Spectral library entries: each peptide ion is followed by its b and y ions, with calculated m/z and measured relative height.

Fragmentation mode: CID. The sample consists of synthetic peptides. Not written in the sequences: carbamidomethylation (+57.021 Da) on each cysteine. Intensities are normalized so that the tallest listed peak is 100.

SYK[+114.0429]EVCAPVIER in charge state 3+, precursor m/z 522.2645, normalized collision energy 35
{175.119, 1} <y_1>
{251.103, 6} <b_2>
{304.162, 4} <y_2>
{307.187, 89} <y_5^2>
{311.645, 1} <b_4^2>
{342.706, 15} <y_6^2>
{361.179, 5} <b_5^2>
{417.246, 21} <y_3>
{422.721, 16} <y_7^2>
{441.195, 23} <b_6^2>
{472.255, 6} <y_8^2>
{476.713, 59} <b_7^2>
{493.241, 6} <b_3>
{516.314, 28} <y_4>
{536.776, 5} <y_9^2>
{574.774, 7} <b_9^2>
{613.367, 100} <y_5>
{622.283, 5} <b_4>
{631.316, 4} <b_10^2>
{657.845, 33} <y_10^2>
{684.404, 18} <y_6>
{721.352, 8} <b_5>
{844.435, 4} <y_7>
{881.382, 5} <b_6>
{952.419, 24} <b_7>

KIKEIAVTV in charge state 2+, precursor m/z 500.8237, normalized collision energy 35
{219.134, 53} <y_2>
{242.186, 5} <b_2>
{318.202, 4} <y_3>
{342.226, 2} <b_6^2>
{370.281, 5} <b_3>
{389.239, 3} <y_4>
{391.760, 11} <b_7^2>
{442.284, 52} <b_8^2>
{612.408, 14} <b_5>
{631.366, 2} <y_6>
{683.445, 12} <b_6>
{759.461, 8} <y_7>
{782.513, 100} <b_7>
{872.545, 12} <y_8>
{883.561, 5} <b_8>

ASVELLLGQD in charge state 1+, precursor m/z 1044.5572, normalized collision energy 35
{432.209, 4} <y_4>
{500.271, 10} <b_5>
{545.293, 17} <y_5>
{613.356, 50} <b_6>
{658.377, 11} <y_6>
{726.440, 100} <b_7>
{783.461, 53} <b_8>
{787.420, 6} <y_7>
{886.488, 4} <y_8>
{911.520, 98} <b_9>

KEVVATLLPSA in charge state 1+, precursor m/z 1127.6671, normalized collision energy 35
{456.282, 2} <b_4>
{527.319, 3} <b_5>
{628.366, 3} <b_6>
{741.451, 16} <b_7>
{854.535, 100} <b_8>
{951.587, 3} <b_9>
{1038.619, 4} <b_10>

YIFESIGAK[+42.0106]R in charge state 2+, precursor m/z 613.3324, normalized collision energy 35
{175.119, 1} <y_1>
{277.155, 30} <b_2>
{345.224, 12} <y_2>
{416.262, 21} <y_3>
{424.223, 9} <b_3>
{473.283, 100} <y_4>
{475.259, 35} <y_8^2>
{531.801, 2} <y_9^2>
{553.266, 17} <b_4>
{586.367, 26} <y_5>
{640.298, 10} <b_5>
{673.399, 48} <y_6>
{753.382, 21} <b_6>
{802.442, 28} <y_7>
{810.403, 7} <b_7>
{881.440, 4} <b_8>
{949.510, 97} <y_8>
{1051.546, 7} <b_9>
{1062.594, 1} <y_9>

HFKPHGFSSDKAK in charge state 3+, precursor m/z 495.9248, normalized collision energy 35
{147.113, 4} <y_1>
{218.150, 14} <y_2>
{231.140, 2} <y_4^2>
{285.135, 50} <b_2>
{324.174, 71} <b_5^2>
{346.245, 28} <y_3>
{352.685, 15} <b_6^2>
{391.706, 4} <y_7^2>
{413.230, 7} <b_3>
{420.217, 12} <y_8^2>
{426.219, 22} <b_7^2>
{461.272, 1} <y_4>
{469.735, 10} <b_8^2>
{488.746, 11} <y_9^2>
{510.282, 16} <b_4>
{513.251, 5} <b_9^2>
{537.272, 16} <y_10^2>
{548.304, 7} <y_5>
{570.765, 100} <b_10^2>
{601.320, 31} <y_11^2>
{635.336, 88} <y_6>
{647.341, 12} <b_5>
{670.331, 74} <b_12^2>
{674.854, 79} <y_12^2>
{782.404, 11} <y_7>
{839.426, 35} <y_8>
{851.431, 2} <b_7>
{976.485, 3} <y_9>
{1073.537, 8} <y_10>
{1140.522, 2} <b_10>

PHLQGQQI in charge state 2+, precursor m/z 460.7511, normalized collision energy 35
{132.102, 1} <y_1>
{235.119, 19} <b_2>
{260.160, 15} <y_2>
{331.174, 4} <b_6^2>
{348.203, 11} <b_3>
{388.219, 4} <y_3>
{395.204, 100} <b_7^2>
{445.241, 21} <y_4>
{476.262, 33} <b_4>
{533.283, 4} <b_5>
{573.299, 14} <y_5>
{661.342, 28} <b_6>
{686.383, 3} <y_6>
{789.400, 26} <b_7>

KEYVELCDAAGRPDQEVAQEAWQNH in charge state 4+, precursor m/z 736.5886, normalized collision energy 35
{258.145, 3} <b_2>
{270.120, 5} <y_2>
{292.632, 1} <y_4^2>
{328.151, 2} <y_5^2>
{381.705, 9} <b_6^2>
{392.672, 1} <y_6^2>
{398.178, 10} <y_3>
{456.702, 6} <y_7^2>
{492.220, 6} <y_8^2>
{519.234, 2} <b_8^2>
{520.277, 4} <b_4>
{535.584, 1} <b_14^3>
{541.754, 2} <y_9^2>
{554.753, 5} <b_9^2>
{569.933, 2} <y_14^3>
{578.270, 2} <b_15^3>
{584.258, 57} <y_4>
{588.940, 3} <y_15^3>
{590.271, 6} <b_10^2>
{606.276, 2} <y_10^2>
{612.619, 2} <y_16^3>
{618.782, 2} <b_11^2>
{621.284, 25} <b_16^3>
{636.298, 2} <y_17^3>
{649.319, 4} <b_5>
{654.307, 30} <b_17^3>
{655.295, 51} <y_5>
{670.305, 5} <y_11^2>
{674.640, 2} <y_18^3>
{677.986, 40} <b_18^3>
{696.832, 17} <b_12^2>
{720.672, 14} <b_19^3>
{727.818, 15} <y_12^2>
{762.403, 4} <b_6>
{763.687, 100} <b_20^3>
{765.678, 2} <y_20^3>
{776.345, 2} <y_13^2>
{784.337, 24} <y_6>
{787.366, 64} <b_21^3>
{802.872, 3} <b_14^2>
{808.693, 2} <y_21^3>
{849.392, 35} <b_22^3>
{854.395, 6} <y_14^2>
{866.902, 6} <b_15^2>
{882.906, 8} <y_15^2>
{892.078, 18} <b_23^3>
{896.070, 6} <y_23^3>
{912.396, 17} <y_7>
{918.425, 7} <y_16^2>
{922.434, 4} <b_7>
{930.093, 10} <b_24^3>
{931.423, 75} <b_16^2>
{939.084, 8} <y_24^3>
{953.943, 3} <y_17^2>
{980.957, 91} <b_17^2>
{983.433, 18} <y_8>
{1011.457, 5} <y_18^2>
{1016.476, 54} <b_18^2>
{1037.461, 2} <b_8>
{1080.505, 17} <b_19^2>
{1082.501, 1} <y_9>
{1145.026, 8} <b_20^2>
{1179.535, 1} <b_10>
{1180.545, 22} <b_21^2>

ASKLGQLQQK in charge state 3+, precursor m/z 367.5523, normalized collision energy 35
{147.113, 3} <y_1>
{159.076, 6} <b_2>
{258.661, 9} <y_4^2>
{275.171, 7} <y_2>
{287.171, 3} <b_3>
{293.171, 9} <b_6^2>
{322.690, 3} <y_5^2>
{349.713, 17} <b_7^2>
{351.201, 6} <y_6^2>
{400.255, 2} <b_4>
{403.230, 13} <y_3>
{407.743, 10} <y_7^2>
{413.743, 3} <b_8^2>
{457.277, 3} <b_5>
{471.790, 36} <y_8^2>
{477.772, 3} <b_9^2>
{515.306, 100} <y_9^2>
{516.314, 21} <y_4>
{585.336, 7} <b_6>
{698.420, 1} <b_7>

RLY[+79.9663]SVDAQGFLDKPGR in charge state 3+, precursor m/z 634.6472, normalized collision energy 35
{229.148, 8} <y_4^2>
{232.140, 1} <y_2>
{257.115, 2} <b_3^2>
{270.192, 3} <b_2>
{286.661, 2} <y_5^2>
{329.193, 41} <y_3>
{343.203, 12} <y_6^2>
{350.165, 2} <b_5^2>
{407.678, 9} <b_6^2>
{416.737, 16} <y_7^2>
{443.197, 10} <b_7^2>
{445.248, 35} <y_8^2>
{457.288, 51} <y_4>
{507.226, 5} <b_8^2>
{509.277, 7} <y_9^2>
{513.222, 10} <b_3>
{535.737, 57} <b_9^2>
{544.796, 84} <y_10^2>
{572.315, 56} <y_5>
{600.254, 16} <b_4>
{602.309, 31} <y_11^2>
{609.271, 10} <b_10^2>
{651.844, 2} <y_12^2>
{665.813, 3} <b_11^2>
{685.399, 51} <y_6>
{699.323, 25} <b_5>
{723.327, 3} <b_12^2>
{814.349, 100} <b_6>
{816.875, 6} <y_14^2>
{832.468, 21} <y_7>
{835.901, 2} <b_14^2>
{864.411, 5} <b_15^2>
{873.417, 9} <y_15^2>
{885.387, 30} <b_7>
{889.489, 55} <y_8>
{1013.445, 22} <b_8>
{1017.548, 4} <y_9>
{1070.467, 33} <b_9>
{1088.585, 2} <y_10>
{1217.535, 11} <b_10>
{1330.619, 6} <b_11>
{1445.646, 13} <b_12>

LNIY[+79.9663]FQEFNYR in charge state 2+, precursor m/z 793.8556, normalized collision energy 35
{228.134, 6} <b_2>
{338.182, 14} <y_2>
{341.218, 10} <b_3>
{452.225, 37} <y_3>
{502.235, 1} <y_7^2>
{584.248, 40} <b_4>
{599.294, 66} <y_4>
{623.750, 1} <y_8^2>
{680.292, 98} <y_9^2>
{728.336, 66} <y_5>
{731.316, 23} <b_5>
{737.314, 17} <y_10^2>
{856.395, 46} <y_6>
{859.375, 29} <b_6>
{988.418, 33} <b_7>
{1003.463, 100} <y_7>
{1135.486, 19} <b_8>
{1246.493, 79} <y_8>
{1249.529, 11} <b_9>
{1359.577, 26} <y_9>
{1412.592, 9} <b_10>

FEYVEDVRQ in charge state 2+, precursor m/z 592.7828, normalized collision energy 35
{259.140, 2} <y_4^2>
{277.118, 42} <b_2>
{303.178, 30} <y_2>
{373.196, 2} <y_6^2>
{402.246, 24} <y_3>
{440.182, 37} <b_3>
{454.727, 14} <y_7^2>
{517.273, 30} <y_4>
{519.748, 11} <b_8^2>
{539.250, 76} <b_4>
{646.315, 81} <y_5>
{668.293, 13} <b_5>
{745.384, 52} <y_6>
{783.320, 13} <b_6>
{882.388, 18} <b_7>
{908.447, 100} <y_7>
{1037.490, 5} <y_8>
{1038.489, 32} <b_8>

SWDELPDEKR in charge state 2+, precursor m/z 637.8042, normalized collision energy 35
{274.119, 25} <b_2>
{303.214, 33} <y_2>
{322.672, 3} <y_5^2>
{379.214, 3} <y_6^2>
{389.146, 24} <b_3>
{432.257, 34} <y_3>
{443.735, 8} <y_7^2>
{501.249, 30} <y_8^2>
{518.188, 30} <b_4>
{547.283, 6} <y_4>
{594.288, 11} <y_9^2>
{631.272, 5} <b_5>
{644.336, 100} <y_5>
{728.325, 1} <b_6>
{757.420, 53} <y_6>
{843.352, 3} <b_7>
{886.463, 33} <y_7>
{972.395, 12} <b_8>
{1001.490, 58} <y_8>
{1100.490, 2} <b_9>

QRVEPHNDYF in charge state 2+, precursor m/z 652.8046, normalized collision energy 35
{285.167, 4} <b_2>
{329.150, 7} <y_2>
{374.198, 8} <b_6^2>
{384.235, 3} <b_3>
{431.220, 12} <b_7^2>
{461.190, 1} <y_7^2>
{488.733, 100} <b_8^2>
{513.278, 71} <b_4>
{558.219, 7} <y_4>
{570.265, 85} <b_9^2>
{588.775, 5} <y_9^2>
{610.331, 6} <b_5>
{695.278, 3} <y_5>
{747.390, 23} <b_6>
{792.331, 46} <y_6>
{861.433, 2} <b_7>
{976.460, 8} <b_8>
{1020.442, 2} <y_8>